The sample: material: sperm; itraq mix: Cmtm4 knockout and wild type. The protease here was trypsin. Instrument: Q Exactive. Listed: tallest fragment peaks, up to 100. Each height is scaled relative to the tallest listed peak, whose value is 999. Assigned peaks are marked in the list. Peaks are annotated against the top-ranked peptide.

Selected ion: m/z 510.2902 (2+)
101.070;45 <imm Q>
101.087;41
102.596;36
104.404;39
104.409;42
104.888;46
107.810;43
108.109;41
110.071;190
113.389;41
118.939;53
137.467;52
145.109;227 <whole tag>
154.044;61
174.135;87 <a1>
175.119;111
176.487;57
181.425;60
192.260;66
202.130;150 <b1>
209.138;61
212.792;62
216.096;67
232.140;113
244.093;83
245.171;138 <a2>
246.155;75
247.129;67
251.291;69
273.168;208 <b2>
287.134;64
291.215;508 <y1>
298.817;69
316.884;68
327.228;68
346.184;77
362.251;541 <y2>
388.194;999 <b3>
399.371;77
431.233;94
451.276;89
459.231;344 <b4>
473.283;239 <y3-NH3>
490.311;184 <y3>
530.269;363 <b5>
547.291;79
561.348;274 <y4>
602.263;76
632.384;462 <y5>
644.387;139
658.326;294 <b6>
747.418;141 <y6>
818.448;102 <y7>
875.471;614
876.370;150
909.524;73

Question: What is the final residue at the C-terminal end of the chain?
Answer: Lysine, i.e. K.

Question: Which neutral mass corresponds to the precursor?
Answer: Take the m/z, subtract 1.00728, multiply what remains by 2, and you get 1018.566 Da.

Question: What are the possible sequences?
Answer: (itraq4)-GADAAQAK(itraq4) (secure)

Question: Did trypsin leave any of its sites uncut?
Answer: No.

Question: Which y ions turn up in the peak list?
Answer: y1, y2, y3, y4, y5, y6 and y7.

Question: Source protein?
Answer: Polypeptide N-acetylgalactosaminyltransferase 2 (Galnt2, Q6PB93), residues 210 to 217.

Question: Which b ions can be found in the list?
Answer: b1, b2, b3, b4, b5 and b6.